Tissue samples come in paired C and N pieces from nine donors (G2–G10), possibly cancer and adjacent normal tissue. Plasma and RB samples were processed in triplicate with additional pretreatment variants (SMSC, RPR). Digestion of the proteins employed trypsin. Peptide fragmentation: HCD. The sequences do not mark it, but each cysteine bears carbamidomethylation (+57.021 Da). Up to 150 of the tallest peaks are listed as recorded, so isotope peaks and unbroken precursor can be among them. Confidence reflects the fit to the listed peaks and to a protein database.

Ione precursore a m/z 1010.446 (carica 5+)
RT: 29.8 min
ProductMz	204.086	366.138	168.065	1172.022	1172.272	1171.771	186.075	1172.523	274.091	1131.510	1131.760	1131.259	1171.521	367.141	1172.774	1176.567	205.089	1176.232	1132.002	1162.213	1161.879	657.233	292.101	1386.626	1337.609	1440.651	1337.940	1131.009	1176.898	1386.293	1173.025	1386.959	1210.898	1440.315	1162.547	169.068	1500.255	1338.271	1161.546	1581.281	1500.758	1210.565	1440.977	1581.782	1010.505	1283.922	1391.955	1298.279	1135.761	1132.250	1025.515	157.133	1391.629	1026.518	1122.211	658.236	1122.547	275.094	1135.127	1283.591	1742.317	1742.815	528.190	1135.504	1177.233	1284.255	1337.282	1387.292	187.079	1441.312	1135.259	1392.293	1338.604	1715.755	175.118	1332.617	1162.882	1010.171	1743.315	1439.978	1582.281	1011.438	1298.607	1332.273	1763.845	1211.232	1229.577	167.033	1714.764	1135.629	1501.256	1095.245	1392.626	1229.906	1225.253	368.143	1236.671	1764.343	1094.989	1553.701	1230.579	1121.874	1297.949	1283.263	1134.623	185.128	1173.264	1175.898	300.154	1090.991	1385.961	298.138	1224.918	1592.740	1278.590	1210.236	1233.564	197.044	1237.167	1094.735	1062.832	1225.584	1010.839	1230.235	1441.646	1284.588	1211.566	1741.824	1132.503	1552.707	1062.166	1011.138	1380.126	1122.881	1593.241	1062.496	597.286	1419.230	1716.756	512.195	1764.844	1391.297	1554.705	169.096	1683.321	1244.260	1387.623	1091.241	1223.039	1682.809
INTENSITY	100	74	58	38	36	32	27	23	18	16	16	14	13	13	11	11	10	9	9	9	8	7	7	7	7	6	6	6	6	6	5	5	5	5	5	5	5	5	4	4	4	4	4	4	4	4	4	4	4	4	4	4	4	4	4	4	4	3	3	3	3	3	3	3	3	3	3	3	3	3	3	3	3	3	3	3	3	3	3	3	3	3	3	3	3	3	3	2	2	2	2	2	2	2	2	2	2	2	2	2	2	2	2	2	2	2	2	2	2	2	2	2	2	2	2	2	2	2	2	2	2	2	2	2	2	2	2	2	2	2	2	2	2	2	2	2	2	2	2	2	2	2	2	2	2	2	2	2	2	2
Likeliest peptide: ALDPAEKPLCLSNENASHVECELGNPMKR, glycosylated (about 1769 Da of glycan, composition uncertain) [90%]
Interpreted peaks: a2 (157.133), HexNAc-2H2O oxonium (168.065), HexNAc-2H2O oxonium isotope (169.068), int PA (169.096), y1 (175.118), b2 (185.128), HexNAc-H2O oxonium (186.075), HexNAc-H2O oxonium isotope (187.079), HexNAc oxonium (204.086), HexNAc oxonium isotope (205.089), int PAE (298.138), b3 (300.154), HexHexNAc oxonium (366.138), HexHexNAc oxonium isotope (367.141), HexHexNAc oxonium 2nd isotope (368.143), HexHexNAcFuc oxonium (512.195), Hex2HexNAc oxonium (528.190), b6 (597.286), Y1 3+ (1161.546), Y1 3+ isotope (1161.879), Y1 3+ 2nd isotope (1162.213), Y1 3+ 3rd isotope (1162.547), Y1+Fuc 3+ (1210.236), Y1+Fuc 3+ isotope (1210.565), Y1+Fuc 3+ 2nd isotope (1210.898), Y1+Fuc 3+ 3rd isotope (1211.232), y10 (1233.564), Y3 3+ (1283.263), Y3 3+ isotope (1283.591), Y3 3+ 2nd isotope (1283.922), Y3 3+ 3rd isotope (1284.255), Y4 3+ (1337.282), Y4 3+ isotope (1337.609), Y4 3+ 2nd isotope (1337.940), Y4 3+ 3rd isotope (1338.271), Y5 3+ (1391.297), Y5 3+ isotope (1391.629), Y5 3+ 2nd isotope (1391.955), Y5 3+ 3rd isotope (1392.293)